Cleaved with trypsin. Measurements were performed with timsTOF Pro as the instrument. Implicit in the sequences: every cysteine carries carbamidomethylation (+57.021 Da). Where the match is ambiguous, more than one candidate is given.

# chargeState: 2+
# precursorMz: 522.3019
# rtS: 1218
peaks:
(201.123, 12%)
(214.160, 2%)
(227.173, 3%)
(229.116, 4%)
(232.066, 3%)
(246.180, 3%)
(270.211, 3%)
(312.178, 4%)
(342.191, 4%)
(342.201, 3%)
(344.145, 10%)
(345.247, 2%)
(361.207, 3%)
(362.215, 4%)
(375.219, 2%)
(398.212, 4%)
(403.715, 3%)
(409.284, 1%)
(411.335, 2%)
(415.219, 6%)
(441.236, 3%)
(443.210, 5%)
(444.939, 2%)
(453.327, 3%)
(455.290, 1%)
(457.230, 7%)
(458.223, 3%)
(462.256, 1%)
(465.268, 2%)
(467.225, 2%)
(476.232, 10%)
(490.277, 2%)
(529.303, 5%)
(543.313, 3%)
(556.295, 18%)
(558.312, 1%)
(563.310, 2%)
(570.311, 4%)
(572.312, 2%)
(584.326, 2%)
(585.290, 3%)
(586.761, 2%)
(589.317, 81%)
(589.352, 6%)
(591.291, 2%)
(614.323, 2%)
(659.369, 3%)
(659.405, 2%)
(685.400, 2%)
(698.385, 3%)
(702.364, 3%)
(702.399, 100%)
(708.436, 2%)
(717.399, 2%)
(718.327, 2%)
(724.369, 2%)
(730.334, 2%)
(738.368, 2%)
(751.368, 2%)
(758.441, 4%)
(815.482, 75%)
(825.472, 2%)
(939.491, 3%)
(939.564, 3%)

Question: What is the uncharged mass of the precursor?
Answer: 1042.589 Da [(m/z − 1.00728) × 2].

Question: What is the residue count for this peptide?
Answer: 9 residues in total.

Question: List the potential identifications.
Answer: DIIILDDVK
Est. probability: 99%

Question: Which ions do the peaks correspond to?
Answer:
a2	201.123
int(II)	227.173
b2	229.116
y2	246.180
b3	342.201
int(LDD)	344.145
y3	361.207
int(LDDV)	443.210
int(ILDD)	457.230
y4-H2O	458.223
y4	476.232
y5	589.317
y6	702.399
y7	815.482